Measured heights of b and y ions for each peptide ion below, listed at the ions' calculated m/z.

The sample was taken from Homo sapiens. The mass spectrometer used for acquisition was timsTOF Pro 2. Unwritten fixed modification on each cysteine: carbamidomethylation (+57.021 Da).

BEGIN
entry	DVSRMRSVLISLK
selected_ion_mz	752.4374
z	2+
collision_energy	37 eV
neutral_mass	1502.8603
peak_mz  Height  annotation
458.236  100.00  b4
672.465  35.47  y6
759.497  16.13  y7
931.478  41.02  b8
1046.639  23.05  y9
END

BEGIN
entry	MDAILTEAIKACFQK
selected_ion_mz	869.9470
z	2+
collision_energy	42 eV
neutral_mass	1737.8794
peak_mz  Height  annotation
275.171  71.68  y2
318.112  92.04  b3
431.196  67.24  b4
544.280  38.06  b5
582.270  100.00  y4
645.328  60.16  b6
653.308  70.80  y5
774.370  77.00  b7
781.403  77.88  y6
845.407  70.80  b8
894.487  8.85  y7
1094.566  78.76  y9
1157.623  49.56  b11
1195.614  22.12  y10
1308.698  61.96  y11
1317.654  30.08  b12
1464.723  20.35  b13
END

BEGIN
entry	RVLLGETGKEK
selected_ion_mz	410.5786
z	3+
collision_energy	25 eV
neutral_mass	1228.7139
peak_mz  Height  annotation
256.177  21.15  b2
276.155  29.61  y2
281.663  53.86  y5++
346.185  32.69  y6++
369.261  100.00  b3
461.272  62.30  y4
482.345  48.07  b4
487.779  39.99  y9++
539.366  48.85  b5
542.311  44.60  b10++
562.320  61.13  y5
668.409  71.92  b6
691.362  30.40  y6
748.384  68.07  y7
826.478  42.70  b8
861.468  25.39  y8
954.573  15.00  b9
1083.616  30.40  b10
END

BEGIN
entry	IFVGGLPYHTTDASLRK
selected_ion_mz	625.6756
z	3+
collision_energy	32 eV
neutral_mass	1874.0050
peak_mz  Height  annotation
261.160  59.23  b2
360.228  36.16  b3
492.769  71.53  b9++
514.778  51.90  y9++
574.367  71.92  y5
644.836  100.00  y11++
701.378  61.91  y12++
729.889  43.85  y13++
758.399  61.91  y14++
790.442  24.61  y7
807.934  75.39  y15++
881.468  30.40  y16++
891.489  30.40  y8
1028.548  29.22  y9
1288.664  35.38  y11
END

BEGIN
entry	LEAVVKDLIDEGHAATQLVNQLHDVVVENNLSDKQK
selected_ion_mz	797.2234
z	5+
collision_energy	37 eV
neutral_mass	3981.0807
peak_mz  Height  annotation
243.134  26.42  b2
275.171  24.19  y2
303.166  20.17  y5++
314.171  17.54  b3
359.708  21.97  y6++
403.266  20.97  y3
413.239  19.56  b4
416.730  13.92  y7++
473.751  17.74  y8++
491.303  18.35  b9++
512.308  21.17  b5
518.293  29.64  y4
538.273  25.20  y9++
587.807  12.71  y10++
605.325  100.00  y5
613.337  31.05  b11++
637.341  21.97  y11++
640.403  10.49  b6
641.848  9.88  b12++
686.875  28.42  y12++
710.378  49.58  b13++
718.409  44.56  y6
744.389  21.37  y13++
745.896  40.72  b14++
755.430  27.22  b7
781.415  11.90  b15++
812.918  18.14  y14++
831.938  17.94  b16++
832.452  26.81  y7
868.514  12.30  b8
869.460  31.25  y15++
895.968  58.69  b17++
933.489  22.18  y16++
946.495  25.42  y8
952.510  46.97  b18++
981.598  21.57  b9
990.511  30.83  y17++
1002.044  12.30  b19++
1040.045  26.22  y18++
1059.066  20.36  b20++
1075.538  44.97  y9
1096.587  16.33  y19++
1096.625  12.71  b10
1123.095  20.36  b21++
1174.606  18.35  y10
1179.637  34.08  b22++
1225.667  21.17  b11
1246.659  2.02  y22++
1273.675  10.89  y11
1282.177  21.57  y23++
1282.689  19.15  b12
1355.214  10.08  b25++
1372.743  5.85  y12
1419.748  9.27  b13
1454.282  17.14  b27++
1487.770  13.71  y13
END

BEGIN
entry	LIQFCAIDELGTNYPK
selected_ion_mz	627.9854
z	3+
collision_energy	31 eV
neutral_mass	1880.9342
peak_mz  Height  annotation
227.175  31.64  b2
355.234  3.20  b3
407.229  24.28  y3
502.302  30.98  b4
521.272  40.58  y4
622.320  26.83  y5
662.333  24.60  b5
679.341  100.00  y6
733.370  43.14  b6
792.425  15.65  y7
846.454  19.81  b7
921.468  9.27  y8
961.481  17.57  b8
1036.495  23.00  y9
1090.524  22.36  b9
END

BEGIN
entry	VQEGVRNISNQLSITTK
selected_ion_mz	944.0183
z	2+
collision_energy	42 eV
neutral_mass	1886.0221
peak_mz  Height  annotation
349.208  87.06  y3
549.324  100.00  y5
669.368  68.51  b6
896.495  77.78  b8
991.542  62.94  y9
END

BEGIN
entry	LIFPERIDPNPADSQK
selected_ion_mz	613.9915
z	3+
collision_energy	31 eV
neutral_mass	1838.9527
peak_mz  Height  annotation
227.175  32.37  b2
323.164  23.33  y6++
362.203  19.13  y3
374.244  13.76  b3
428.712  15.94  y8++
477.230  17.61  y4
541.306  20.80  b9++
620.818  18.46  y11++
645.320  22.66  y6
733.865  100.00  y13++
759.363  12.92  y7
807.400  80.03  y14++
856.416  14.60  y8
863.942  20.64  y15++
971.443  3.69  y9
984.551  14.10  b8
1084.527  9.56  y10
1195.647  3.69  b10
END

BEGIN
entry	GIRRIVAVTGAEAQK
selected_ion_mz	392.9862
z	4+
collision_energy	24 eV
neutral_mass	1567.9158
peak_mz  Height  annotation
238.129  31.93  y4++
275.171  21.69  y2
346.208  23.50  y3
348.237  25.90  b6++
383.756  100.00  b7++
433.290  34.94  b8++
475.251  42.77  y4
483.315  29.22  b4
483.814  40.06  b9++
512.325  64.45  b10++
546.288  18.07  y5
547.843  41.87  b11++
603.310  46.09  y6
695.468  25.90  b6
766.505  22.60  b7
1023.642  13.55  b10
END

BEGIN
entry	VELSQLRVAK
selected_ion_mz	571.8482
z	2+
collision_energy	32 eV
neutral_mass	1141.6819
peak_mz  Height  annotation
218.150  5.99  y2
229.118  20.61  b2
317.218  6.57  y3
342.202  22.86  b3
429.234  8.95  b4
473.319  16.93  y4
557.293  7.53  b5
586.404  32.40  y5
670.377  4.96  b6
714.462  26.03  y6
801.494  100.00  y7
826.478  10.11  b7
914.578  77.10  y8
925.547  11.91  b8
996.584  8.76  b9
1043.621  16.10  y9
END

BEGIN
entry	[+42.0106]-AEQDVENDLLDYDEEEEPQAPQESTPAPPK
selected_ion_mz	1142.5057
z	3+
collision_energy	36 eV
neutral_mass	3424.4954
peak_mz  Height  annotation
341.218  17.19  y3
486.183  28.71  b4
509.308  23.58  y5
526.275  21.94  y10++
561.793  28.34  y11++
585.251  21.57  b5
610.356  4.93  y6
674.349  100.00  y13++
697.388  17.00  y7
714.294  16.09  b6
738.870  21.57  y14++
828.337  17.74  b7
932.434  16.27  y17++
943.364  19.56  b8
989.947  10.97  y18++
1051.542  12.79  y10
1056.448  8.59  b9
1071.479  22.12  y19++
1128.993  16.46  y20++
1169.532  9.14  b10
1185.535  21.02  y21++
1242.077  23.40  y22++
1284.559  7.86  b11
1299.590  19.37  y23++
1347.690  9.14  y13
1356.612  24.68  y24++
1421.133  15.72  y25++
1447.622  7.31  b12
1470.667  8.59  y26++
1528.181  18.65  y27++
1562.649  8.41  b13
END

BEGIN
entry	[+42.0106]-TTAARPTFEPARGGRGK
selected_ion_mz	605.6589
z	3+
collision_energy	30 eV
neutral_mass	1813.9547
peak_mz  Height  annotation
315.693  60.01  y6++
399.738  71.34  y8++
474.278  76.66  y5
543.289  66.65  b5
588.318  100.00  y11++
636.844  71.34  y12++
699.860  70.65  b13++
714.895  72.66  y13++
806.421  78.66  b15++
888.457  39.99  b8
1017.500  73.34  b9
END

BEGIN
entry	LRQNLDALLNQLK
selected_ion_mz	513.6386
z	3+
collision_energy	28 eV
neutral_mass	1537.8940
peak_mz  Height  annotation
364.737  78.86  y6++
370.706  52.83  b6++
398.251  39.84  b3
502.298  70.31  y4
512.294  47.56  b4
519.309  71.14  b9++
615.382  69.09  y5
625.378  44.73  b5
728.466  100.00  y6
740.405  76.42  b6
799.504  62.21  y7
811.442  89.84  b7
914.531  50.39  y8
924.526  45.53  b8
END